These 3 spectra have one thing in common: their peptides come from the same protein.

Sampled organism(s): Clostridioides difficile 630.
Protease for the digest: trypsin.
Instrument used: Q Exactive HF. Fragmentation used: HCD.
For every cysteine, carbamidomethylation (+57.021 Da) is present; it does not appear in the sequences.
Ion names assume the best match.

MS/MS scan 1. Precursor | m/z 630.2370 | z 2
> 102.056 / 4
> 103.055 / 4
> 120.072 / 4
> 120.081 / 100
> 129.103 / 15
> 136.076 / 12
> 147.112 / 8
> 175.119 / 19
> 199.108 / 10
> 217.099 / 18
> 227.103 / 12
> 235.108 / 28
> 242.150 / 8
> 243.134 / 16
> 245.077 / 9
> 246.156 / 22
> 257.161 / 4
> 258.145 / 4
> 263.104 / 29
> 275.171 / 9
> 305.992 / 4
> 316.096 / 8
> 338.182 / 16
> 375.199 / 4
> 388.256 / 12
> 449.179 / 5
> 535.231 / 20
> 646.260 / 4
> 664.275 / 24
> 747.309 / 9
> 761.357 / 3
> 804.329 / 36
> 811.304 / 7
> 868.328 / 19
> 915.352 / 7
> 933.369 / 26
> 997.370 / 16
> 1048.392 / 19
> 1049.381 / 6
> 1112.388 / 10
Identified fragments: imm(E) = 102.056 | imm(F) = 120.081 | y1 = 175.119 | a2 = 235.108 | internal DE = 245.077 | y2 = 246.156 | b2 = 263.104 | y3 = 375.199 | y4 = 535.231 | y5-H2O = 646.260 | y5 = 664.275 | y6-CH4SO = 747.309 | y7-CH4SO = 804.329 | y6 = 811.304 | y7 = 868.328 | y8-CH4SO = 933.369 | y8 = 997.370 | y9 = 1112.388
Best hit: FDEGM(+15.99)ECEAR - confident

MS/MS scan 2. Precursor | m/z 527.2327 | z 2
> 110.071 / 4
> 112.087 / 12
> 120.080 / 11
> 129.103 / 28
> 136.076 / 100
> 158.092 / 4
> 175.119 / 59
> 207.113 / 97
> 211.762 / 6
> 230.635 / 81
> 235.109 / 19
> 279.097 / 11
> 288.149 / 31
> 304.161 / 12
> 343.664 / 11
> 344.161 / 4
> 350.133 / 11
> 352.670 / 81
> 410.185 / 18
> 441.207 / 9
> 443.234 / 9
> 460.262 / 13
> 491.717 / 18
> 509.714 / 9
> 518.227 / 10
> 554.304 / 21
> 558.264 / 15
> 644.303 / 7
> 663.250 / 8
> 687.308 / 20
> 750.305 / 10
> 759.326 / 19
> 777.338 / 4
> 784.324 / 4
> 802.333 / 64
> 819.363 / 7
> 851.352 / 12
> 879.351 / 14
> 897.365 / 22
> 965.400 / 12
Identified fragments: imm(R-NH3) = 112.087 | imm(Y) = 136.076 | y1-NH3 = 158.092 | y1 = 175.119 | a2 = 207.113 | b2 = 235.109 | internal YD = 279.097 | y4^2+ = 288.149 | y2 = 304.161 | y5-H2O^2+ = 343.664 | y5-NH3^2+ = 344.161 | b3 = 350.133 | y5^2+ = 352.670 | y6^2+ = 410.185 | y3-NH3 = 443.234 | y3 = 460.262 | y7^2+ = 491.717 | parent-H2O^2+ = 518.227 | y4-NH3 = 558.264 | y5-NH3 = 687.308 | b6 = 750.305 | y6-NH3 = 802.333 | y6 = 819.363 | a7 = 851.352 | b7 = 879.351 | y7-NH3 = 965.400
Best hit: AYDEDRER - confident

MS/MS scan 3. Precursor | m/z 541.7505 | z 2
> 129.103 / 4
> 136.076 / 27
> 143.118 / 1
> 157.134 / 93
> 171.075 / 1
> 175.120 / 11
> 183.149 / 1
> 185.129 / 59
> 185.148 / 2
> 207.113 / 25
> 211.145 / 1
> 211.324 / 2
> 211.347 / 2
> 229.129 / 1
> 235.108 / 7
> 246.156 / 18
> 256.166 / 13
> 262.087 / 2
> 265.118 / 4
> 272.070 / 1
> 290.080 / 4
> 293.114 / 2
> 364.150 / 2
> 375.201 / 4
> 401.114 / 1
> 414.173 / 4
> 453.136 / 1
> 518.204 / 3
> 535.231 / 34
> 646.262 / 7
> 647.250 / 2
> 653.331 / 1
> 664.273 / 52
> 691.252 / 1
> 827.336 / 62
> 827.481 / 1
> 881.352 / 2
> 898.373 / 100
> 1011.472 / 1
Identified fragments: imm(Y) = 136.076 | a2 = 157.134 | y1 = 175.120 | b2 = 185.129 | internal AY-CO = 207.113 | y2-NH3 = 229.129 | internal AY = 235.108 | y2 = 246.156 | b3 = 256.166 | internal EC-CO = 262.087 | internal YE-CO = 265.118 | internal EC-H2O = 272.070 | internal EC = 290.080 | internal YE = 293.114 | internal AYE = 364.150 | y3 = 375.201 | y6^2+ = 414.173 | y4-NH3 = 518.204 | y4 = 535.231 | y5-H2O = 646.262 | y5-NH3 = 647.250 | y5 = 664.273 | y6 = 827.336 | y7-NH3 = 881.352 | y7 = 898.373
Best hit: ALAYECEAR - confident

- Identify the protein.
  Uncharacterized protein (CD630_15810, Q186D6).

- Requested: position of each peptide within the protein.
  AYDEDRER (33-40), ALAYECEAR (86-94), FDEGMECEAR (125-134).

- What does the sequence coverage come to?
  17% coverage, from 27 of 160 residues.